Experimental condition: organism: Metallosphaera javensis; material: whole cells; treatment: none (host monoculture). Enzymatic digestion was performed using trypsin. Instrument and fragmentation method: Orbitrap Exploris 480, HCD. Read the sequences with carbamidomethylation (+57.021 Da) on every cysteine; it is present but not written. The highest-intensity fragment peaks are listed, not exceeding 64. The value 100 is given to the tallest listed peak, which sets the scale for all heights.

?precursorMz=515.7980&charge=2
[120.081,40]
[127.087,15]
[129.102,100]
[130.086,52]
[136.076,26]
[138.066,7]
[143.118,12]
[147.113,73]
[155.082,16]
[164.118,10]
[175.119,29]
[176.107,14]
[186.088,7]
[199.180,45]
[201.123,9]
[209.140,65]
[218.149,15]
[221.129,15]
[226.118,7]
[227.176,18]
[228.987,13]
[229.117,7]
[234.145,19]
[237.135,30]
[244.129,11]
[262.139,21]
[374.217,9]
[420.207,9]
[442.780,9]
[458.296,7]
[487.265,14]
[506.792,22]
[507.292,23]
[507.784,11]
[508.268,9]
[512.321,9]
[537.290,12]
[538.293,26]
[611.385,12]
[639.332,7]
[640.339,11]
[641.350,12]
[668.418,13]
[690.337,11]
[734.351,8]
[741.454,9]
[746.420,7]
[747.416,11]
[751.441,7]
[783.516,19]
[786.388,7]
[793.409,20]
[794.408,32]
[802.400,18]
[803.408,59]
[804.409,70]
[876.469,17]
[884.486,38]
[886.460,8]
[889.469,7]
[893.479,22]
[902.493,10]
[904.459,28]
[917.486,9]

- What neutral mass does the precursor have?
  1029.581 Da = 2 × (m/z − 1.00728).

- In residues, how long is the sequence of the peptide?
  9 amino acid residues.

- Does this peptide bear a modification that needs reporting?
  No modification to report.

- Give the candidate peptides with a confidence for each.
  LREIVGTDK
How sure: confident
Other contenders: none close

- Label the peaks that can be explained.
  y(1)-H2O at 129.102, y(1) at 147.113, y(1)-NH3 at 130.086, b(8) at 884.486, parent-NH3^2+ at 507.292, parent-H2O^2+ at 506.792, y(2) at 262.139, b(6) at 668.418, b(5) at 611.385, y(2)-H2O at 244.129, y(4) at 420.207, b(4) at 512.321, b(7)-H2O at 751.441

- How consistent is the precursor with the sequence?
  Calculation gives m/z 515.7982, hence an error of -0.4 ppm.